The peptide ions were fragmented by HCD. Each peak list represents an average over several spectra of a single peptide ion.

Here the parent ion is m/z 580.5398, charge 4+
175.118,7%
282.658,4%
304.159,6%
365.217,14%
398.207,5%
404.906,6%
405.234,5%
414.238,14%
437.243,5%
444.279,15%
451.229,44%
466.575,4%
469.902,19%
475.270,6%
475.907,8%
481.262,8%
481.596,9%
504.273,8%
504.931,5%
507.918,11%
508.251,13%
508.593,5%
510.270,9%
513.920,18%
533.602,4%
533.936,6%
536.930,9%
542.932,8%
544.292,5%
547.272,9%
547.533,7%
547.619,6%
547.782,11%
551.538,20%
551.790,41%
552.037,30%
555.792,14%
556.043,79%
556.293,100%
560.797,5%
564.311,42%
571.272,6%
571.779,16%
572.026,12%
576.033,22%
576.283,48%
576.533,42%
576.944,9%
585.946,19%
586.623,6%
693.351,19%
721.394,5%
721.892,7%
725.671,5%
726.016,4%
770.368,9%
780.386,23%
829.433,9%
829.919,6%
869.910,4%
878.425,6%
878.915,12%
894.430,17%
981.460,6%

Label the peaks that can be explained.
- 175.118: y1
- 304.159: y2
- 451.229: y3
- 564.311: y4
- 282.658: y4^2+
- 693.351: y5
- 780.386: y6
- 894.430: y7
- 981.460: y8
- 444.279: b6^2+
- 475.907: b10^3+
- 770.368: b11^2+
- 513.920: b11^3+
- 542.932: b12^3+
- 878.425: b13^2+
- 585.946: b13^3+
- 721.394: b11-H3PO4^2+
- 829.433: b13-H3PO4^2+
- 869.910: b13-NH3^2+
- 556.043: precursor-H3PO4^4+
- 576.033: precursor-H2O^4+
- 576.283: precursor-NH3^4+
- 556.293: precursor-H3PO4^4+ isotope
- 576.533: precursor-NH3^4+ isotope
- 721.892: b11-H3PO4^2+ isotope
- 878.915: b13^2+ isotope

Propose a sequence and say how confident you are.
[iTRAQ4plex]-SIGVNK[iTRAQ4plex]HS[Phospho]FSNSEIFER
Probability: 85%
Alternative assignments: [iTRAQ4plex]-SIGVNK[iTRAQ4plex]HSFS[Phospho]NSEIFER (confidence 10%)

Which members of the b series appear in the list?
b6, b10, b11, b12 and b13.